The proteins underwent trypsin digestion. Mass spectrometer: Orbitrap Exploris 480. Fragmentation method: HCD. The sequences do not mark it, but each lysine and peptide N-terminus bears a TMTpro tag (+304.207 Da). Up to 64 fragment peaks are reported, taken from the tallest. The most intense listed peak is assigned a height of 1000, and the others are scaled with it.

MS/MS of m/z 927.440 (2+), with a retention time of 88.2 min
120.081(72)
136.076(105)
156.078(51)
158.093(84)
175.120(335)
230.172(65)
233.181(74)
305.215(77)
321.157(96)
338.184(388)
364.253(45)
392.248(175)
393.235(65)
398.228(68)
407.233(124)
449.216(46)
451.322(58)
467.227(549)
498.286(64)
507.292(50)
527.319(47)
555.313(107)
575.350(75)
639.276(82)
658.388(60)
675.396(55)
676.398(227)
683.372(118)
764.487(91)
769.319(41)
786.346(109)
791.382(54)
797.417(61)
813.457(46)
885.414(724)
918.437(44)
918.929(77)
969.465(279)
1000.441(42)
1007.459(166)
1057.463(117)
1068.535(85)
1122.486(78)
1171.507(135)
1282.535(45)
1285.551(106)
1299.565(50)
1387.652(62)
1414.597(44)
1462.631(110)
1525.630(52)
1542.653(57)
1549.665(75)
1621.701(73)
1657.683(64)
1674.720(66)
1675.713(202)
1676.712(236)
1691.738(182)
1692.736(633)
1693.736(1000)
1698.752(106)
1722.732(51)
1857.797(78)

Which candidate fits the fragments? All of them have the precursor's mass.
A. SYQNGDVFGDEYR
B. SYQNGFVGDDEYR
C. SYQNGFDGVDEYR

A, namely SYQNGDVFGDEYR. Matches (b and y ions) = 18 for A, 13 for B and 13 for C.

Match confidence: 0.99
Interpreted peaks:
F immonium 120.081
Y immonium 136.076
y1-NH3 158.093
y1 175.120
tag ion 305.215
y2-NH3 321.157
y2 338.184
a1 364.253
b1 392.248
y3-H2O 449.216
y3 467.227
a2 527.319
b2 555.313
y5 639.276
b3 683.372
y6-NH3 769.319
y6 786.346
b4 797.417
y7 885.414
parent-H2O++ 918.437
parent-NH3++ 918.929
b6 969.465
y8 1000.441
y9 1057.463
b7 1068.535
y10 1171.507
y11-NH3 1282.535
y11 1299.565
b10 1387.652
y12 1462.631